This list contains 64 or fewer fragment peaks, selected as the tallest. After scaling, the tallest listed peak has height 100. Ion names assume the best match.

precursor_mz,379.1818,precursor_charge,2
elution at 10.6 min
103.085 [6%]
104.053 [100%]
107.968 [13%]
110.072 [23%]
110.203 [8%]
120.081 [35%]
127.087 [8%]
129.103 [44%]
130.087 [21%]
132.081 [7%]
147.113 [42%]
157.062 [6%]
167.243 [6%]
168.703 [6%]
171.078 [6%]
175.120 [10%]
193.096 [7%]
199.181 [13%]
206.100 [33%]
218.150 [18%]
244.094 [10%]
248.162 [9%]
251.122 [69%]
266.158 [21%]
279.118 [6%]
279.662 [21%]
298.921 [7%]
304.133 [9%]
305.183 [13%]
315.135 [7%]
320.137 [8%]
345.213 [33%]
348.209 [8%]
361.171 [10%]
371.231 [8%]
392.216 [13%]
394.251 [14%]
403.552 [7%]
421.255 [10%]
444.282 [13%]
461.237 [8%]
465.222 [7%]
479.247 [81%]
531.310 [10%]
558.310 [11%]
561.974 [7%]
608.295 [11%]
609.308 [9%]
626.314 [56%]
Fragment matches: 104.053 -> M immonium | 120.081 -> F immonium | 129.103 -> y1-H2O+ | 130.087 -> y1-NH3+ | 147.113 -> y1+ | 218.150 -> y2+ | 251.122 -> a2+ | 279.118 -> b2+ | 305.183 -> y3+ | 392.216 -> y4+ | 461.237 -> y5-H2O+ | 479.247 -> y5+ | 626.314 -> y6+
Sequence: MFSSSAK
Confidence: 0.99
Modified residues: none
Mass error: +1.9 ppm
Bond coverage: 6 of 6
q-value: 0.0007
Protein's organism: Homo sapiens
Neutral mass: 756.349 Da

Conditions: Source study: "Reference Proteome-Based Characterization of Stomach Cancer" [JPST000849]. This sample is of Homo sapiens origin. The digest was prepared with trypsin. How were the spectra acquired? On Q Exactive, using HCD.